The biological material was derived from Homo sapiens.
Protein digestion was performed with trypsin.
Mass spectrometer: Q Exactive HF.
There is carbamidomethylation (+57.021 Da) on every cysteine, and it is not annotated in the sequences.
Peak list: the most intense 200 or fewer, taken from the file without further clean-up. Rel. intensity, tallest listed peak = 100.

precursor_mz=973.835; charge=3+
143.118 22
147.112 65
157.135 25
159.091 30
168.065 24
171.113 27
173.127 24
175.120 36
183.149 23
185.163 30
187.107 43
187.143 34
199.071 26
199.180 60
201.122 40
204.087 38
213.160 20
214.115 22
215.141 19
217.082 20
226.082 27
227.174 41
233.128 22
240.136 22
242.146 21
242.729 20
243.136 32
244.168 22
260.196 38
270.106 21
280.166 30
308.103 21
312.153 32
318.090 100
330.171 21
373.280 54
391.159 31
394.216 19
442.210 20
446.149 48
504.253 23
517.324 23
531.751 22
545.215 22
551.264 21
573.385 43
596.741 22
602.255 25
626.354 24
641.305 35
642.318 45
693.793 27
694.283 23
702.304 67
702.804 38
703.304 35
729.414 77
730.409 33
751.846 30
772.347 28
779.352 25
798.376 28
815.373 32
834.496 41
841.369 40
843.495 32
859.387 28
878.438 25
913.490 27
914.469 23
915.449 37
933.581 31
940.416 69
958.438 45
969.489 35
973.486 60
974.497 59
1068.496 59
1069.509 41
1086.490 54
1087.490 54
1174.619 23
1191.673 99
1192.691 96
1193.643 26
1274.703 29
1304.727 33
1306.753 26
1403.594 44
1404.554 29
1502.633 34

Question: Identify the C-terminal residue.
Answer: K, that is, lysine.

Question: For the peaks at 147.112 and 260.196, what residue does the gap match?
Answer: The distance between the peaks is 113.084, which fits the residue mass of leucine or isoleucine (L/I), 113.084.

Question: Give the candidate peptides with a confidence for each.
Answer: ENFLHMSVQSDDVLLGNSVNFTVILK (0.99)

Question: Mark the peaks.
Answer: y1 at 147.11, y2 at 260.20, y3 at 373.28, y3^2 at 187.14, y5 at 573.39, y7 at 834.50, y8 at 933.58, y11 at 1191.67, b3 at 391.16, b4 at 504.25, b5 at 641.31, b6 at 772.35, b7 at 859.39, b8 at 958.44, b9 at 1086.49, b12 at 1403.59, b12^2 at 702.30, b13 at 1502.63, b13^2 at 751.85, b2-H2O at 226.08, b5-H2O^2 at 312.15, b7-H2O at 841.37, b8-H2O at 940.42, b9-H2O at 1068.50, b12-NH3^2 at 693.79, int. SDD at 318.09, int. QSDD at 446.15, b12^2 13C at 702.80, b12^2 13C2 at 703.30, b9 13C at 1087.49

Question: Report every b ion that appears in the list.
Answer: b3, b4, b5, b6, b7, b8, b9, b12 and b13.

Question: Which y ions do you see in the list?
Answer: y1, y2, y3, y5, y7, y8 and y11.